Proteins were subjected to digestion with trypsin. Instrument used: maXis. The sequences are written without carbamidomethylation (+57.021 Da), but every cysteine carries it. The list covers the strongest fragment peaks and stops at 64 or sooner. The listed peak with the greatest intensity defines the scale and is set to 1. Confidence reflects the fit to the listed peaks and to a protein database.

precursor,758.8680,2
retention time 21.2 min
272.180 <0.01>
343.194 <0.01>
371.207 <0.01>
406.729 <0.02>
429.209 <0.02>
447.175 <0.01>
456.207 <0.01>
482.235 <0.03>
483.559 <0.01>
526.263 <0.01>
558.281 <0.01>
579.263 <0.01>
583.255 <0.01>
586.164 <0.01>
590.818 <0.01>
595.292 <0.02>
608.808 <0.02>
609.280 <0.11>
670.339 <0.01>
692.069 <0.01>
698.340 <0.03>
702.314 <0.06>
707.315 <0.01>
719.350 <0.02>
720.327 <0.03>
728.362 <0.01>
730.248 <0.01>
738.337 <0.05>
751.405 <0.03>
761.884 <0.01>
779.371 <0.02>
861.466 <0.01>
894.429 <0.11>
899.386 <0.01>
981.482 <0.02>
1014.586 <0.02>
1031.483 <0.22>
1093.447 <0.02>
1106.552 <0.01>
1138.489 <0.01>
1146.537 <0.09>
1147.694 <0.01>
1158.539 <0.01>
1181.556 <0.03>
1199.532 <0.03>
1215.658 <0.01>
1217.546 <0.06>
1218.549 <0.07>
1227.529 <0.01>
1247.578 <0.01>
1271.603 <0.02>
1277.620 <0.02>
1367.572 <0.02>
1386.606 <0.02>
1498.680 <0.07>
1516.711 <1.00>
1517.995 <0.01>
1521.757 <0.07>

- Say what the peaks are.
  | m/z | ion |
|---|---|
| 738.337 | y6 |
| 894.429 | y8 |
| 1031.483 | y9 |
| 1217.546 | y11 |
| 609.280 | y11++ |
| 702.314 | y12++ |
| 371.207 | b3 |
| 779.371 | b7 |
| 1138.489 | b10 |
| 1199.532 | y11-H2O |
| 1386.606 | y12-NH3 |
| 272.180 | a2 |
| 1516.711 | p |
| 1218.549 | y11 isotope |

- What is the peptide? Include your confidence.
  LWADHGVQACFGR
Reliability: fairly high

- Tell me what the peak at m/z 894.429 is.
  Ion: y8. m/z: 894.429. Corresponds to the last 8 residues (GVQACFGR), charge 1+.

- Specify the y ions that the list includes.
  y6, y8, y9, y11 and y12.

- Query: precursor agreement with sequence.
  The deviation from the calculated m/z of 758.8593 is +11.4 ppm.